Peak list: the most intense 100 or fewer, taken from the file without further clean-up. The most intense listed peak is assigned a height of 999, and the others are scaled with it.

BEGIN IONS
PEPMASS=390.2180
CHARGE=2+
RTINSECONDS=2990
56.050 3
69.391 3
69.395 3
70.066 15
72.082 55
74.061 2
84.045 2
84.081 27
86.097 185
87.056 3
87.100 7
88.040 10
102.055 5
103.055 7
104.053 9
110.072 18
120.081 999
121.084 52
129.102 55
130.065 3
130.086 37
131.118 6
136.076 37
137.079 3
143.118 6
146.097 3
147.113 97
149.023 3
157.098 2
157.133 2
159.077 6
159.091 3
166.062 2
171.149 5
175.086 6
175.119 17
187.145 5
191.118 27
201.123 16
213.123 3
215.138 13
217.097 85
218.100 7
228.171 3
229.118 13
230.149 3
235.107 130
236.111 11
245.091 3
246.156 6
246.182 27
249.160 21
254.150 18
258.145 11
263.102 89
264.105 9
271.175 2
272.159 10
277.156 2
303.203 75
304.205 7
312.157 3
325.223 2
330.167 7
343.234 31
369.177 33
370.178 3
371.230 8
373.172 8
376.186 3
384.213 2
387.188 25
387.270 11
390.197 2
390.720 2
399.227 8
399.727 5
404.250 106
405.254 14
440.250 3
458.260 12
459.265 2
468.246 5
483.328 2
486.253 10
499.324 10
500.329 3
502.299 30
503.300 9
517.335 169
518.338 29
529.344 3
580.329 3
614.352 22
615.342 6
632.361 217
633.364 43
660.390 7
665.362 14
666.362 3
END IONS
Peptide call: FDLTGVK (firm)
Molecular formula: C36H58N8O11
Precursor mass error: -1.4 ppm
Share of listed intensity explained: 83%
Bonds covered: 6 of 6
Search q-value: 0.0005
Protein match: ABC transporter substrate-binding protein (EHO51_13190, A0A3G8MA02)
Position in protein: 191-197
Explained peaks: 72.08 (imm. V) | 74.06 (imm. T) | 84.08 (imm. K-NH3) | 86.10 (imm. L/I) | 87.10 (imm. L/I isotope) | 88.04 (imm. D) | 120.08 (imm. F) | 121.08 (imm. F isotope) | 129.10 (y1-H2O) | 130.09 (y1-NH3) | 147.11 (y1) | 157.10 (GV internal) | 159.08 (TG internal) | 187.15 (LT-CO internal) | 201.12 (DL-CO internal) | 215.14 (LT internal) | 228.17 (y2-H2O) | 229.12 (DL internal) | 235.11 (a2) | 236.11 (a2 isotope) | 245.09 (b2-H2O) | 246.18 (y2) | 254.15 (LTG-H2O internal) | 258.15 (TGV internal) | 263.10 (b2) | 264.11 (b2 isotope) | 272.16 (LTG internal) | 303.20 (y3) | 304.21 (y3 isotope) | 312.16 (DLT-H2O internal) | 330.17 (DLT internal) | 371.23 (LTGV internal) | 376.19 (b3) | 387.19 (DLTG internal) | 404.25 (y4) | 405.25 (y4 isotope) | 499.32 (y5-H2O) | 500.33 (y5-H2O isotope) | 517.34 (y5) | 518.34 (y5 isotope) | 614.35 (y6-H2O) | 632.36 (y6) | 633.36 (y6 isotope)

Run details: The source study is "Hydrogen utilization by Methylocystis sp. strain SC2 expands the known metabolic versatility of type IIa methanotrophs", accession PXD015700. The sample was taken from Methylocystis hydrogenophila. Recorded for this sample: strain: SC2; material: cells. The digest was prepared with trypsin. The spectra were recorded on Q Exactive.